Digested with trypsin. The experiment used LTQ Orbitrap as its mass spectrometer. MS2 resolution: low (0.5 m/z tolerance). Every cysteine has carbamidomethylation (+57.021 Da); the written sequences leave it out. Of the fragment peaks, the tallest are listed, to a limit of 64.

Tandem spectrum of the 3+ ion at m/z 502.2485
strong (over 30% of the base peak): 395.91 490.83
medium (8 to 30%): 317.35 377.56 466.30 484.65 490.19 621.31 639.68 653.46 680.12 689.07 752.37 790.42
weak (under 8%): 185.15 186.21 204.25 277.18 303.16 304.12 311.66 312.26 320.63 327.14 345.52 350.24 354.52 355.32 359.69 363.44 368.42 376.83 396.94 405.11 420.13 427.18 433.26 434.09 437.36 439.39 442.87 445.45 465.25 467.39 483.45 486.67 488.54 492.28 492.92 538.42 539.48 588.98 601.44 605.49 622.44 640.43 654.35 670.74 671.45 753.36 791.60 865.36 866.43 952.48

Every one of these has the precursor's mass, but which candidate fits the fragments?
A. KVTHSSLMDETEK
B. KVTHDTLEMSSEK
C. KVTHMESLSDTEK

Which one? A, KVTHSSLMDETEK. Number of matched b and y ions: 16 for A, 7 for B and 8 for C.

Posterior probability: 99%
Peak identities: y7(2+) (433.26), b8(2+) (442.87), b4 (466.30), b4 13C (467.39), y10(2+) (588.98), y5 (621.31), y11(2+) (639.68), b12(2+) or y12-H2O(2+) (680.12), y12(2+) (689.07), y6 (752.37), y7 (865.36), y7 13C (866.43), y8 (952.48)